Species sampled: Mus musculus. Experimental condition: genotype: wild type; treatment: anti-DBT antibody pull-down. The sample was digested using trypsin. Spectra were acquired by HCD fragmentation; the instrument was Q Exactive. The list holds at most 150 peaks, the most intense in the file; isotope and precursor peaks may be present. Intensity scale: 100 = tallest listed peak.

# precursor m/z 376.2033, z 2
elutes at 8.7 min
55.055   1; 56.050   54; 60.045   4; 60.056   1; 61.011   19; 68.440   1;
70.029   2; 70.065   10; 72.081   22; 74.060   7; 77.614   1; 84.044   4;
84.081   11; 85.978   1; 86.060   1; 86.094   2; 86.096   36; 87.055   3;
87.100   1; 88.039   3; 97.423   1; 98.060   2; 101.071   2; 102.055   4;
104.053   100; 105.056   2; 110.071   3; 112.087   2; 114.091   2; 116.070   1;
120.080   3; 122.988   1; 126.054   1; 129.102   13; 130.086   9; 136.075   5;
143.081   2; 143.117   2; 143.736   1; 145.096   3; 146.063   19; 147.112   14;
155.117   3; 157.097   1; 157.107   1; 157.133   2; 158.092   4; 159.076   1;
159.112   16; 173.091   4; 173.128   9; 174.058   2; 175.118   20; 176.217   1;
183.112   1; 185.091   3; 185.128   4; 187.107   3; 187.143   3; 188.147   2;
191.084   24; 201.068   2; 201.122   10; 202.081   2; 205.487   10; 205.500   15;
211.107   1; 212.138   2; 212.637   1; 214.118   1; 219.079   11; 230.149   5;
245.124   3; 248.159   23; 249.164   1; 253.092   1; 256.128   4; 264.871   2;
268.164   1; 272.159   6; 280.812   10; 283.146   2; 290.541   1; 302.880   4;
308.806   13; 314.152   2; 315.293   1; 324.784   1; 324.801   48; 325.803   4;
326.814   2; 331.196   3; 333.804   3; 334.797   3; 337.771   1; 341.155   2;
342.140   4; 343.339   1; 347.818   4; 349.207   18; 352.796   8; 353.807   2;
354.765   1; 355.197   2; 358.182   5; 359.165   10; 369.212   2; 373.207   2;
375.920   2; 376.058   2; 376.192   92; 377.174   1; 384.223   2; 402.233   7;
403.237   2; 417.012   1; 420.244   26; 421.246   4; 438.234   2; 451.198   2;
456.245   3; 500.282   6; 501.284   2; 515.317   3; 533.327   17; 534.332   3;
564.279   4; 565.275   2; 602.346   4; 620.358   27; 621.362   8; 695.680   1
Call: MSIATTK (prob. 0.99)
PTMs: none; Precursor mass error: -3.4 ppm; From protein: Titin (Ttn, A2ASS6); Protein's organism: Mus musculus; Observed mass: 750.392 Da
Peak annotations: S immonium (60.05); T immonium (74.06); K-NH3 immonium (84.08); L/I immonium (86.10); L/I immonium M+1 (87.10); M immonium (104.05); M immonium M+1 (105.06); y1-H2O (129.10); y1-NH3 (130.09); int(AT-CO) (145.10); y1 (147.11); int(IA-CO) (157.13); int(AT) (173.09); int(SI-CO) (173.13); int(SI-H2O) (183.11); int(IA) (185.13); a2 (191.08); b2-H2O (201.07); int(SI) (201.12); b2 (219.08); y2-H2O (230.15); y2 (248.16); y2 M+1 (249.16); int(SIA) (272.16); b3-H2O (314.15); y3-H2O (331.20); y3 (349.21); int(SIAT) (373.21); y4-H2O (402.23); y4-H2O M+1 (403.24); y4 (420.24); y4 M+1 (421.25); y5-H2O (515.32); y5 (533.33); y5 M+1 (534.33); y6-H2O (602.35); y6 (620.36); y6 M+1 (621.36)